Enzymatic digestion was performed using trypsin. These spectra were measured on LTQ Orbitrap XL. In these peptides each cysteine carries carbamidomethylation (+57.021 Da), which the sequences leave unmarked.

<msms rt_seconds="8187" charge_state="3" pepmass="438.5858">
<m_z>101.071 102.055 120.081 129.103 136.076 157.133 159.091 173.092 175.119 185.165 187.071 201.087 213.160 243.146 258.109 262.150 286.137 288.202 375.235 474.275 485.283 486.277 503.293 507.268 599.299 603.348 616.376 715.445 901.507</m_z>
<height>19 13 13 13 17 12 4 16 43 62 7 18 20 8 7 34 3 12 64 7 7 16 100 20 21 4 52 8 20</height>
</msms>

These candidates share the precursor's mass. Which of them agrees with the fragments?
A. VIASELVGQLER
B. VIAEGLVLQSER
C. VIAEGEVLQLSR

C, sequence VIAEGEVLQLSR.

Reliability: secure
Ions assigned: imm Q 101.071, imm E 102.055, int AE-CO 173.092, y1 175.119, a2 185.165, int EG 187.071, int AE 201.087, b2 213.160, y4-H2O^2+ 243.146, int AEG 258.109, y2 262.150, int GEV 286.137, y3 375.235, y4-H2O 485.283, y4 503.293, y9-NH3^2+ 507.268, b6 599.299, y5 616.376, y6 715.445, y8 901.507